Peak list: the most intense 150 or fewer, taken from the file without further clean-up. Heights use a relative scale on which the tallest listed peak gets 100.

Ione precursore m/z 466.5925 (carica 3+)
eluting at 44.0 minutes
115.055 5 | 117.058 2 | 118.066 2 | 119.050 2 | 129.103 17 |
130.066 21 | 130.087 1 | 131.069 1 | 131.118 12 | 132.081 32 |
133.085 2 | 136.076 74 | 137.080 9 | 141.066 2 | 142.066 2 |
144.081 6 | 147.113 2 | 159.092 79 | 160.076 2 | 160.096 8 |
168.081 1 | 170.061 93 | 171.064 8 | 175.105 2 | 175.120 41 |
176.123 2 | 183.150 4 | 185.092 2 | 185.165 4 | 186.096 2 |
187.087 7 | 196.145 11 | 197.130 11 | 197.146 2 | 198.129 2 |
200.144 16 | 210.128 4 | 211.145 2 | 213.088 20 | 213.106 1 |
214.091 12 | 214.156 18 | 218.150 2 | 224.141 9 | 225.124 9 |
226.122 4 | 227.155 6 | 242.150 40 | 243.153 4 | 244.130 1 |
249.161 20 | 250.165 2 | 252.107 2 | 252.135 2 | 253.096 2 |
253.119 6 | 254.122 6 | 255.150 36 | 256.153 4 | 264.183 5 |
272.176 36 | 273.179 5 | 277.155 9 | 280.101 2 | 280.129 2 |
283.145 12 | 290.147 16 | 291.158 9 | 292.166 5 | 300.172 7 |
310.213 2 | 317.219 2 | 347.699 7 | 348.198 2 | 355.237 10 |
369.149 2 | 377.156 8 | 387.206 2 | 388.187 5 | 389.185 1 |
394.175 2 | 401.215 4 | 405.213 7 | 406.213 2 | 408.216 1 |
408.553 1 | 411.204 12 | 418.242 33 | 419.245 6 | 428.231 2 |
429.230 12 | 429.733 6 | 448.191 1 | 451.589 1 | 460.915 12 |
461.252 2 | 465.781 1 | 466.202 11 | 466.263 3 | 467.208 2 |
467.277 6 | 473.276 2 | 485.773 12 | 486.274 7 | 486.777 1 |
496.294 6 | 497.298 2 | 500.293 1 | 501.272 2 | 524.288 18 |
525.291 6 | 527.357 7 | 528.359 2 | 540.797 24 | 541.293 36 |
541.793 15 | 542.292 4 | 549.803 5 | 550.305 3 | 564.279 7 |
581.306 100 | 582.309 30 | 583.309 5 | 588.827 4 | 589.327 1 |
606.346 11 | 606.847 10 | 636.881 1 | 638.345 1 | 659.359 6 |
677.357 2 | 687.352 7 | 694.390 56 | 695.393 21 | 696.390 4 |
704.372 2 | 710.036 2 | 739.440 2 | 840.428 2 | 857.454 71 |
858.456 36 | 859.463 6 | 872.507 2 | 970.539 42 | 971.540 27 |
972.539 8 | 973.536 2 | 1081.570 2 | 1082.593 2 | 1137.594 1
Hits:
1) WLQLYIYKDR (very high)
Modifications: none | Molecular formula: C68H100N16O16 | Calculated mass: 1396.7503 Da | Backbone bonds with an ion: 9 of 9 | Residues the ladder does not order: none
What each peak is: {"581.306": "y4", "159.092": "imm. W", "136.076": "imm. Y", "857.454": "y6", "694.390": "y5", "970.539": "y7", "175.120": "y1", "242.150": "int(LQ)", "541.293": "y8-17(2+)", "272.176": "a2", "858.456": "y6 iso1", "418.242": "y3", "582.309": "y4 iso1", "971.540": "y7 iso1", "540.797": "y8-18(2+)", "695.393": "y5 iso1", "249.161": "int(LY-28)", "524.288": "b4-17", "214.156": "int(LQ-28)", "290.147": "y2", "541.793": "y8-17(2+) iso1", "460.915": "precursor-17(3+)", "429.230": "y6(2+)", "411.204": "b3-17", "485.773": "y7(2+)", "606.346": "y9(2+)", "606.847": "y9(2+) iso1", "355.237": "int(LQL)", "277.155": "int(LY)", "137.080": "imm. Y iso1", "291.158": "y4(2+)", "972.539": "y7 iso2", "160.096": "imm. W iso1", "300.172": "b2", "564.279": "y4-17", "347.699": "y5(2+)", "687.352": "b5-17", "405.213": "int(QLY)", "486.274": "y7(2+) iso1", "429.733": "y6(2+) iso1", "859.463": "y6 iso2", "525.291": "b4-17 iso1", "419.245": "y3 iso1", "292.166": "int(YK)", "549.803": "y8(2+)", "273.179": "a2 iso1", "583.309": "y4 iso2", "243.153": "int(LQ) iso1", "401.215": "y3-17", "542.292": "y8-17(2+) iso2", "696.390": "y5 iso2", "550.305": "y8(2+) iso1", "461.252": "precursor-17(3+) iso1", "840.428": "y6-17", "1081.570": "y8-17", "348.198": "y5(2+) iso1", "250.165": "int(LY-28) iso1", "428.231": "b3", "406.213": "int(QLY) iso1", "704.372": "b5", "176.123": "y1 iso1", "973.536": "y7 iso3", "677.357": "y5-17", "244.130": "int(KD)", "486.777": "y7(2+) iso2"}

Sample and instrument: This one is from Homo sapiens. Proteins were proteolysed with trypsin. The spectra were recorded with HCD fragmentation.